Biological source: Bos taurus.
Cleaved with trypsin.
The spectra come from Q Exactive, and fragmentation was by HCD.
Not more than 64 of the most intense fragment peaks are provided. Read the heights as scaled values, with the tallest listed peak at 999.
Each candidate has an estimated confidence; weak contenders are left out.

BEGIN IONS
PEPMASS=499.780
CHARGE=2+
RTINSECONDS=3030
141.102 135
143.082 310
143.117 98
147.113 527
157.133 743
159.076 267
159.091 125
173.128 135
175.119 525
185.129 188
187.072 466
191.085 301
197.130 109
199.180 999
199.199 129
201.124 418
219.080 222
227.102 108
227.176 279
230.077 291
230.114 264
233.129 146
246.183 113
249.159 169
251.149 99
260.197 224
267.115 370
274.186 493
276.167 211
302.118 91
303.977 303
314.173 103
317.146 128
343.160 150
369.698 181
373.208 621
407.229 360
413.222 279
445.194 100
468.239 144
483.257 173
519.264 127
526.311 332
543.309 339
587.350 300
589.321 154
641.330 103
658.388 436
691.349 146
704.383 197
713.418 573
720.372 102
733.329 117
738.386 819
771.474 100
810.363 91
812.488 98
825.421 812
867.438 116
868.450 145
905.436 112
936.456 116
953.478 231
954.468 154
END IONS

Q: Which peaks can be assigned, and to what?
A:
y1+	147.11
y3+	373.21
y5+	543.31
y7+	713.42
y8+	812.49
b2+	187.07
b4+	343.16
a2+	159.08

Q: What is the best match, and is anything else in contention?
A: GEVGLGLPEK (confidence 99%)

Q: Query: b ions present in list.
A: b2 and b4.